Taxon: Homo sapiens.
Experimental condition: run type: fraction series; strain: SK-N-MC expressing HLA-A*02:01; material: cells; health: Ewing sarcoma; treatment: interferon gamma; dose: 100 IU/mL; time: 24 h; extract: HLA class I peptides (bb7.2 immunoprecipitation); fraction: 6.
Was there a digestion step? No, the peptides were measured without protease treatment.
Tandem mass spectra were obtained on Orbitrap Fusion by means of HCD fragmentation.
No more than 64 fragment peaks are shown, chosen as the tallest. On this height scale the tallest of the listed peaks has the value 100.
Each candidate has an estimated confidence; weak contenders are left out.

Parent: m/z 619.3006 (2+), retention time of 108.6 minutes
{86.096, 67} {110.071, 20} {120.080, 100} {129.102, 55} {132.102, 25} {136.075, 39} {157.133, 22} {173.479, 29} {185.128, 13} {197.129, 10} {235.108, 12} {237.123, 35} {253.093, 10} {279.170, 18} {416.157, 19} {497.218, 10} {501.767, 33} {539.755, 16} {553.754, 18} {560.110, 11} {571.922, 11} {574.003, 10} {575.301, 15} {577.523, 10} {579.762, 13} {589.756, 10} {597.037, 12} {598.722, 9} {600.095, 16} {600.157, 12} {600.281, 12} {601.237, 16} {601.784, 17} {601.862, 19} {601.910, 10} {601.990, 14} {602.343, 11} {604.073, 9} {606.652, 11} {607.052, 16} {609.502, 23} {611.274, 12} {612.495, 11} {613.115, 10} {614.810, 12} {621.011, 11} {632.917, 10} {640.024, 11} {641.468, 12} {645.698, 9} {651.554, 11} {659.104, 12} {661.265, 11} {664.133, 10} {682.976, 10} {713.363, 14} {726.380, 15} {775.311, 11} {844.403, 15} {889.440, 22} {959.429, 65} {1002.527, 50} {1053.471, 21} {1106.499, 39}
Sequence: ALYDHLMDFL
Reliability: very high
Molecular formula: C58H84N12O16S
Calculated mass: 1236.5849 Da
Precursor mass error: +1.4 ppm
Bond coverage: 6 of 9
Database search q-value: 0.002
Taxon: Homo sapiens
Order not fixed by the main ion series: A1-L2, Y3-H5
Fragment assignments: 86.096 imm L/I, 110.071 imm H, 120.080 imm F, 132.102 y1, 136.075 imm Y, 157.133 a2, 185.128 b2, 279.170 y2, 416.157 int. YDH, 497.218 int. DHLM, 553.754 b9++, 600.281 b5, 713.363 b6, 844.403 b7, 959.429 b8, 1053.471 y8, 1106.499 b9